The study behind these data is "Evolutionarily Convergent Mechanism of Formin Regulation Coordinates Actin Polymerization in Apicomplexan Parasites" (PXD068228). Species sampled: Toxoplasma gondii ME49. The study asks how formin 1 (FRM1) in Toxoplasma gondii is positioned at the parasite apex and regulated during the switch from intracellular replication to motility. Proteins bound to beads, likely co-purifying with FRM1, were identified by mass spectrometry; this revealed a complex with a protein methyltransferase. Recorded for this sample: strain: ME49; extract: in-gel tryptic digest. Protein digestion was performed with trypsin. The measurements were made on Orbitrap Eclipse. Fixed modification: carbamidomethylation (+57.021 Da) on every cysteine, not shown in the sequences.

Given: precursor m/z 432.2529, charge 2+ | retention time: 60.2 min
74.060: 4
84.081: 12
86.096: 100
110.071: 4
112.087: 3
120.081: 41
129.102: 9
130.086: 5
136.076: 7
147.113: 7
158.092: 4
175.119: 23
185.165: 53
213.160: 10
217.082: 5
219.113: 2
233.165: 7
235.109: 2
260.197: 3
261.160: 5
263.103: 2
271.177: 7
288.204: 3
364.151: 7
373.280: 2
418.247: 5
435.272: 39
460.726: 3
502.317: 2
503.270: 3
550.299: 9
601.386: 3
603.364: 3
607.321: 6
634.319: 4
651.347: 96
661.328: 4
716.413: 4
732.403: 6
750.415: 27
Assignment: IVTDFLR
Estimated confidence: near certain, 99%
Elemental formula: C40H66N10O11
Calculated monoisotopic mass: 862.4913 Da
Protein: Replication factor C subunit 2, putative (TGME49_237110, A0A125YUA5)
Protein positions: 268-274
Precursor neutral mass: 862.491 Da
Fragment assignments: [(175.119, "y1"), (288.204, "y2"), (435.272, "y3"), (550.299, "y4"), (651.347, "y5"), (750.415, "y6"), (213.160, "b2"), (158.092, "y1-17"), (271.177, "y2-17"), (418.247, "y3-17"), (634.319, "y5-17"), (732.403, "y6-18"), (185.165, "a2"), (217.082, "TD internal"), (233.165, "FL-28 internal"), (235.109, "DF-28 internal"), (261.160, "FL internal"), (263.103, "DF internal"), (364.151, "TDF internal"), (74.060, "imm(T)"), (86.096, "imm(L/I)"), (112.087, "imm(R-17)"), (120.081, "imm(F)")]